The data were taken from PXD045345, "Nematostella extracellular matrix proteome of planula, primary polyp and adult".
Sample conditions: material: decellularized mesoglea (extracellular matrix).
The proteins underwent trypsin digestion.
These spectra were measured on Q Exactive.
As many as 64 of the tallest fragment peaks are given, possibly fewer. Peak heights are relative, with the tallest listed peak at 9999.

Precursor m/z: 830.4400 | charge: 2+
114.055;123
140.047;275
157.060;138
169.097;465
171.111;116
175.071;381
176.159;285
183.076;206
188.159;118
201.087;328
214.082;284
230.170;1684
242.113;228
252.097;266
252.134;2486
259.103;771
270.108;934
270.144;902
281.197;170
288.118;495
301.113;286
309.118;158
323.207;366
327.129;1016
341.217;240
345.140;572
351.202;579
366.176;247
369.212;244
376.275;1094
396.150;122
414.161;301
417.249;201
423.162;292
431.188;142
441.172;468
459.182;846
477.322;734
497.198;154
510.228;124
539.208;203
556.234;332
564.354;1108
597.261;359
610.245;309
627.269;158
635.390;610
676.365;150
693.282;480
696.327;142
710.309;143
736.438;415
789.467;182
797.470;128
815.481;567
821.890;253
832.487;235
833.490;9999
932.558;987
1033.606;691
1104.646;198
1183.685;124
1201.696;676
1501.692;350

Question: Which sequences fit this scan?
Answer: [Acetyl]-ASSGNPATVPTASTK[TMT6plex] (99%)

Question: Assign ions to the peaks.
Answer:
833.490 → y6
252.134 → internal PAT-H2O
230.170 → tag ion
564.354 → y3
376.275 → y1
327.129 → b4-H2O
932.558 → y7
270.108 → b3-H2O
270.144 → internal PAT
459.182 → b5
259.103 → internal SGN
477.322 → y2
1033.606 → y8
1201.696 → y10
635.390 → y4
345.140 → b4
815.481 → y6-H2O
288.118 → b3
441.172 → b5-H2O
169.097 → internal PA
736.438 → y5
175.071 → internal SS
556.234 → b6
201.087 → b2
610.245 → b7-NH3
369.212 → internal PATV
183.076 → b2-H2O
539.208 → b6-NH3
1104.646 → y9
627.269 → b7
710.309 → b8-H2O
431.188 → a5
157.060 → internal SS-H2O
1183.685 → y10-H2O
114.055 → b1

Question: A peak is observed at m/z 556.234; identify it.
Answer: The peak at m/z 556.234 is the ion b6, which here means the first 6 residues (ASSGNP), charge 1+.

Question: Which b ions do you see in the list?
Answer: b1, b2, b3, b4, b5, b6 and b7.

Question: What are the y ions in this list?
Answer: y1, y2, y3, y4, y5, y6, y7, y8, y9 and y10.